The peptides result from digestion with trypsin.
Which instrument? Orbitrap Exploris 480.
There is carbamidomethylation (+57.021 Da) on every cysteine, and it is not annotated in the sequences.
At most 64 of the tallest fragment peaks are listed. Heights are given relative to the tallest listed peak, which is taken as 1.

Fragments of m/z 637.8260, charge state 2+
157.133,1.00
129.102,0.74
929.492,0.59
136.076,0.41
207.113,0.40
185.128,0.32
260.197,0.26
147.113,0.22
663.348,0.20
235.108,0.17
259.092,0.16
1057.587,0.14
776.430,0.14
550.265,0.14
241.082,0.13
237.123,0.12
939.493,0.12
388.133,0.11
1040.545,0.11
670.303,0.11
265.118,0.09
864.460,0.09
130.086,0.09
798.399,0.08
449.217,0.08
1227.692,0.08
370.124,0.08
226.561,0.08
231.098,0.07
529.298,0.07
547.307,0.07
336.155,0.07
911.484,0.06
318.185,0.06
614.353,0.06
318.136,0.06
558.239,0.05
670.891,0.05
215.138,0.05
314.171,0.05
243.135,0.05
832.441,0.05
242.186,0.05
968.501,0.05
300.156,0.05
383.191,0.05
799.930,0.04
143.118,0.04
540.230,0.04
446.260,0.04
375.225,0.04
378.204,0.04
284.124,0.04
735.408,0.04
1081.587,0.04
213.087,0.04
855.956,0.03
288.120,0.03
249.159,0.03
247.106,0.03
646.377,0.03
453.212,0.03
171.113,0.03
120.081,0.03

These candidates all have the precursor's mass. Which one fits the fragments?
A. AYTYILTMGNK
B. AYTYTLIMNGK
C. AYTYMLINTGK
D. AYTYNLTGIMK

A.

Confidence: 99%
Fragment assignments: {"147.113": "y1", "449.217": "y4", "550.265": "y5", "663.348": "y6", "776.430": "y7", "939.493": "y8", "1040.545": "y9", "235.108": "b2", "336.155": "b3", "129.102": "y1-H2O", "130.086": "y1-NH3", "207.113": "a2", "378.204": "TYI internal", "136.076": "imm. Y"}
Probably mixed in: AIEEEIGIKPGEVTADLK, 3+, precursor 638.01. Ions: b2 185.128, y2 260.197, b3 314.171, y3 375.225, y4 446.260, y5 547.307, y6 646.377, y8 832.441, y9 929.492, y10 1057.587, y12 1227.692